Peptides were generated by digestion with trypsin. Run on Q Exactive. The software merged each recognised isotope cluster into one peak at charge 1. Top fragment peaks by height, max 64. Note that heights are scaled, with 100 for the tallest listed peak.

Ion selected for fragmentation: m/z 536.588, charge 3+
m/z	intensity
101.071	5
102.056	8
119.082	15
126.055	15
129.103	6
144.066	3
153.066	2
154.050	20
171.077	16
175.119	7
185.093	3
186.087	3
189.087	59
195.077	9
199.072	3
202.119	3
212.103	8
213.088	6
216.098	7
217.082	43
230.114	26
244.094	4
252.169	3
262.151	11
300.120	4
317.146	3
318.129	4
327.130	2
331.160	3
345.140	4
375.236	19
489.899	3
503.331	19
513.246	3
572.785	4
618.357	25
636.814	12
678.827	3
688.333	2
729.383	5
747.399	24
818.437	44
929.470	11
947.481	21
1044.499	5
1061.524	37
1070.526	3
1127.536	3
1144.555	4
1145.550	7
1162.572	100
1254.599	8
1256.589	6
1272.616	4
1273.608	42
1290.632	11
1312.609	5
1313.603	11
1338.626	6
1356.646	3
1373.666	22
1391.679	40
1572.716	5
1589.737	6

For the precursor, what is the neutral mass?
Evaluating 3 × (m/z − 1.00728) gives 1606.742 Da.

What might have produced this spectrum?
SETQTNEAEDKLSR
Match confidence: 99%

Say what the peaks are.
101.07 [imm Q] | 102.06 [imm E] | 175.12 [y1] | 189.09 [a2] | 199.07 [b2-H2O] | 202.12 [TQ-CO internal] | 212.10 [TQ-H2O internal] | 216.10 [TN internal] | 217.08 [b2] | 230.11 [TQ internal] | 244.09 [NE internal] | 252.17 [y4++] | 262.15 [y2] | 300.12 [b3-H2O] | 318.13 [b3] | 327.13 [TNE-H2O internal] | 331.16 [TQT internal] | 345.14 [TNE internal] | 375.24 [y3] | 503.33 [y4] | 572.79 [y10-H2O++] | 618.36 [y5] | 636.81 [y11-H2O++] | 729.38 [y6-H2O] | 747.40 [y6] | 818.44 [y7] | 929.47 [y8-H2O] | 947.48 [y8] | 1044.50 [y9-NH3] | 1061.52 [y9] | 1144.56 [y10-H2O] | 1145.55 [y10-NH3] | 1162.57 [y10] | 1272.62 [y11-H2O] | 1273.61 [y11-NH3] | 1290.63 [y11] | 1373.67 [y12-H2O] | 1391.68 [y12]

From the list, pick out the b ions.
b2 and b3.